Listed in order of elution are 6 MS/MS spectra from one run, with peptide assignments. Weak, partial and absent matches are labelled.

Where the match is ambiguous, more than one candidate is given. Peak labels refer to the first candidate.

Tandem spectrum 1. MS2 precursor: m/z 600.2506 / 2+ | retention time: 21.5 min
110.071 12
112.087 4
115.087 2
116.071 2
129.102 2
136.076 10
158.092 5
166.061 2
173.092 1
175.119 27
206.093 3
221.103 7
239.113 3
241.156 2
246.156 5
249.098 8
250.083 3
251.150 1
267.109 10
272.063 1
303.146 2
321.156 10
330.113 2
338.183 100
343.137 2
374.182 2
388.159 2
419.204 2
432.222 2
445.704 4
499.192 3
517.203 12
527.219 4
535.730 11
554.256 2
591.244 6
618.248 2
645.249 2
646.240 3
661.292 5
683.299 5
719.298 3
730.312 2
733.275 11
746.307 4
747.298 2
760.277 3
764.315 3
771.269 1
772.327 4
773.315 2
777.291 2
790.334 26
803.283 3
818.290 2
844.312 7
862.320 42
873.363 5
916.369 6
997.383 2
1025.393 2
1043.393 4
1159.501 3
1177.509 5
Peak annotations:
mz,ion
338.183,y2
862.320,b7
175.119,y1
110.071,immonium H
517.203,b4
535.730,y8^2+
136.076,immonium Y
267.109,b2
321.156,y2-NH3
249.098,b2-H2O
844.312,b7-H2O
591.244,precursor-H2O^2+
916.369,y7-NH3
683.299,y5
158.092,y1-NH3
112.087,immonium R-NH3
527.219,y8-NH3^2+
719.298,a6
239.113,a2
803.283,y6-NH3
646.240,b5
499.192,b4-H2O
618.248,a5
747.298,b6
388.159,HLD[Cation:Na] internal
554.256,y4
251.150,HL internal
First choice: EHLDETDYR and a sodium ion in place of a proton (+21.982 Da), position not fixed by the fragments
Confidence: 90%

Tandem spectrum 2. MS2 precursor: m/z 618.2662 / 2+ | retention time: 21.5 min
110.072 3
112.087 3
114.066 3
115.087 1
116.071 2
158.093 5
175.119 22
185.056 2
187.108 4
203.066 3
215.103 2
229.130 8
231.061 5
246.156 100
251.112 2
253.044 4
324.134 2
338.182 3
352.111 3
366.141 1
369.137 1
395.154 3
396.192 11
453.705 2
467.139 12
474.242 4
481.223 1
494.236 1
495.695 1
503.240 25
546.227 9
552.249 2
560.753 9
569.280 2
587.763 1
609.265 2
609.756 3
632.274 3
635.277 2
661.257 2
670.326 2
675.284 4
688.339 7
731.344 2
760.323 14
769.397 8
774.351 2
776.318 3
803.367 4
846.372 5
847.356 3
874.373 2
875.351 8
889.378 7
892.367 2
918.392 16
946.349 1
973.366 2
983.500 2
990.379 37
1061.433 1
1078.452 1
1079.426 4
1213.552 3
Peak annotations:
mz,ion
246.156,y2
990.379,b9
175.119,y1
467.139,b4
769.397,y7
875.351,b8
229.130,y2-NH3
158.093,y1-NH3
187.108,DV-CO internal
253.044,b2
847.356,a8
112.087,immonium R-NH3
609.756,precursor-NH3^2+
338.182,VTH internal
110.072,immonium H
352.111,b3
983.500,y9
552.249,y5-NH3
215.103,DV internal
609.265,precursor-H2O^2+
569.280,y5
670.326,y6
495.695,b9^2+
First choice: DDVDVTHADAR with a sodium ion in place of a proton (+21.982 Da); the site is not settled
Confidence: 90%

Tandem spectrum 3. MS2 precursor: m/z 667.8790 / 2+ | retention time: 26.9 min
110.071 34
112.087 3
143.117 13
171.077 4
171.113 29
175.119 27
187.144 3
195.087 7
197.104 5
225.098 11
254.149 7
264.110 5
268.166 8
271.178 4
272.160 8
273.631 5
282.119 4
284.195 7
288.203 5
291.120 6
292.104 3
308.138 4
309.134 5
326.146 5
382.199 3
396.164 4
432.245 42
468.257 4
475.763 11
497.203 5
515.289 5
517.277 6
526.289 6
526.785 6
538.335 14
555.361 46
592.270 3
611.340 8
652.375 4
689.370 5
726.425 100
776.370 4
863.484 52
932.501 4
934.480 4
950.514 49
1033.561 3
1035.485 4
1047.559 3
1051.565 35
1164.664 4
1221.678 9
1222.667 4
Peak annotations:
mz,ion
726.425,y7
863.484,y8
950.514,y9
555.361,y5
432.245,y8^2+
1051.565,y10
110.071,immonium H
171.113,b2
175.119,y1
538.335,y5-NH3
143.117,a2
475.763,y9^2+
225.098,SH internal
1221.678,y12
272.160,GLT internal
268.166,PGL internal
611.340,y12^2+
254.149,GLT-H2O internal
195.087,HG internal
284.195,b3
517.277,y10-H2O^2+
526.289,y10^2+
288.203,y2
197.104,SH-CO internal
264.110,SHG-H2O internal
326.146,TSH internal
396.164,SHGN internal
652.375,y6-NH3
282.119,SHG internal
932.501,y9-H2O
271.178,y2-NH3
934.480,b10
1047.559,b11
1033.561,y10-H2O
112.087,immonium R-NH3
First choice: IGLTSHGNPGLIR
Confidence: 99%
PTMs: none | Termini: one end was not made by the enzyme | Order taken from the database: G7-N8, P9-G10

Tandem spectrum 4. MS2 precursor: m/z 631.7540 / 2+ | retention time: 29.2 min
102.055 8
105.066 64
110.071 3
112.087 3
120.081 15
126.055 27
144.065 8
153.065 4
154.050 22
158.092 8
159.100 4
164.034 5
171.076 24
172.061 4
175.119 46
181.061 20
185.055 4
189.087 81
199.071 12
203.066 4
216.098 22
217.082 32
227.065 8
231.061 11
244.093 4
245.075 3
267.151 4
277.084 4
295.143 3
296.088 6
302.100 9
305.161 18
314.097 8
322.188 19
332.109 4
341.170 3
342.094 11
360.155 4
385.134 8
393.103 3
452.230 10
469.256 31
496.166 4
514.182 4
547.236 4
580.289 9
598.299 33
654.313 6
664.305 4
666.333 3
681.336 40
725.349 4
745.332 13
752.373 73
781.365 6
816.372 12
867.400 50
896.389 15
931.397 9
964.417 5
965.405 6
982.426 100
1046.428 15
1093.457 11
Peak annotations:
mz,ion
982.426,y8-CH4SO
189.087,a2
752.373,y6-CH4SO
867.400,y7-CH4SO
175.119,y1
681.336,y5-CH4SO
598.299,y4
217.082,b2
469.256,y3
322.188,y2
305.161,y2-NH3
120.081,immonium F
1046.428,y8
745.332,y5
816.372,y6
199.071,b2-H2O
452.230,y3-NH3
302.100,DDA internal
580.289,y4-H2O
931.397,y7
158.092,y1-NH3
102.055,immonium E
314.097,b3-H2O
332.109,b3
112.087,immonium R-NH3
First choice: SQ[Deamidated]DDAM[Oxidation]EFFR
Confidence: 99%
PTMs: deamidation on Q2 and oxidation on M6 | Order taken from the database: S1-Q2

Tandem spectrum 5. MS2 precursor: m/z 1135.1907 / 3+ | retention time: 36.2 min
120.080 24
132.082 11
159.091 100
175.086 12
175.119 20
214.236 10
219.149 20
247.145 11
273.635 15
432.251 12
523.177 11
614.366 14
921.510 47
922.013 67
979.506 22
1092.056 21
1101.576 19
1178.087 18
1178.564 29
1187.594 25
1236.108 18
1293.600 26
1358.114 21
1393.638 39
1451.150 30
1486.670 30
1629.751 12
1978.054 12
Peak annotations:
mz,ion
159.091,immonium W
922.013,y18^2+ iso1
921.510,y18^2+
1486.670,b28^2+
120.080,immonium F
1092.056,y21^2+
175.119,y1
219.149,a2
1178.087,y23^2+
432.251,y4
247.145,b2
First choice: VFWADAEDDGDED[Dehydrated]DSSAAGIERPLVVTESVAR
Confidence: 15%
Could also be: VFWADAEDDGDEDD[Dehydrated]SSAAGIERPLVVTESVAR (prob. 15%); VFWADAEDDGDE[Dehydrated]DDSSAAGIERPLVVTESVAR (prob. 5%)
The peaks do not settle the modification site.

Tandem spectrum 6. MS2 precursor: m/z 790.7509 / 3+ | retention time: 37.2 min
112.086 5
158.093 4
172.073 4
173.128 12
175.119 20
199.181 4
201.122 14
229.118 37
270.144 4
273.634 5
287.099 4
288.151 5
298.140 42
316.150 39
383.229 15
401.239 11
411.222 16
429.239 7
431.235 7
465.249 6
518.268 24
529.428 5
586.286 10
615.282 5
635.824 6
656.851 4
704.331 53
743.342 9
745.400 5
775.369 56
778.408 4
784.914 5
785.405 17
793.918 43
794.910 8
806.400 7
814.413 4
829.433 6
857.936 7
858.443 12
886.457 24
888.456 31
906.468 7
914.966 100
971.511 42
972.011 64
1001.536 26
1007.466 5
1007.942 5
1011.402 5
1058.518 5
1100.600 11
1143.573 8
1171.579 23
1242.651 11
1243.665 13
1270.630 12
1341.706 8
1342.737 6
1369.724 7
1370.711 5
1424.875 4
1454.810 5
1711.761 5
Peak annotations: nothing assigned
First choice: unassigned

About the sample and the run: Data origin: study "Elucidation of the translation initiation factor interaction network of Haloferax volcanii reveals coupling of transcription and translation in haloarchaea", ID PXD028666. Origin (species): Haloferax volcanii. The study maps the protein-protein interaction network of archaeal translation initiation factors and RNA polymerase subunits in Haloferax volcanii. N-terminally His6-tagged baits were overproduced in deletion or wild-type strains, affinity isolated under high salt, and co-isolated proteins identified by LC-MS/MS, with DHFR-overproducing and empty-vector strains as negative controls, in three biological replicates. The sample: material: cytoplasmic extract, nickel affinity eluate; extract: His6-tag co-affinity isolation, tryptic digest. Cleavage enzyme: trypsin. How were the spectra acquired? On LTQ Orbitrap Velos, using HCD.